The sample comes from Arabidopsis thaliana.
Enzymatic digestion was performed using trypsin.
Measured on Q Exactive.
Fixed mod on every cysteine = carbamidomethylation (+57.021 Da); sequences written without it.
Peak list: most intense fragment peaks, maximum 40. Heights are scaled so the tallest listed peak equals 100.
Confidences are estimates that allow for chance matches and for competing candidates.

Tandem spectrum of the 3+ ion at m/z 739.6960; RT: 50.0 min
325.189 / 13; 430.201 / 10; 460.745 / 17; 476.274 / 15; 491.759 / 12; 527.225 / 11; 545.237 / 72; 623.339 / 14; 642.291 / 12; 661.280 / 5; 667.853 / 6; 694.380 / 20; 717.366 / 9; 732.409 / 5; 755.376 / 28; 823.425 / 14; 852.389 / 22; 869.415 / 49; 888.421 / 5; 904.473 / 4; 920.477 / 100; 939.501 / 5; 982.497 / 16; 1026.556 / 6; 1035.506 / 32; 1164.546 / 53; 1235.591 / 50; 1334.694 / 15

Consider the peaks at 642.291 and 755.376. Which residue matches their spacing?
The gap comes to 113.085. The residue that fits is leucine or isoleucine (L/I), residue mass 113.084.

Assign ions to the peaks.
int PLN at 325.189, y8^2 at 460.745, y4 at 476.274, b6-18 at 527.225, b6 at 545.237, y5 at 623.339, b7 at 642.291, y6 at 694.380, b8 at 755.376, y7 at 823.425, b9-17 at 852.389, b9 at 869.415, y8 at 920.477, b10 at 982.497, y9 at 1035.506, y10 at 1164.546, y11 at 1235.591

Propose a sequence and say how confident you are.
{"PGGAFDPLNLAEDPEAFSELK": "very strong"}

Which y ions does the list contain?
y4, y5, y6, y7, y8, y9, y10 and y11.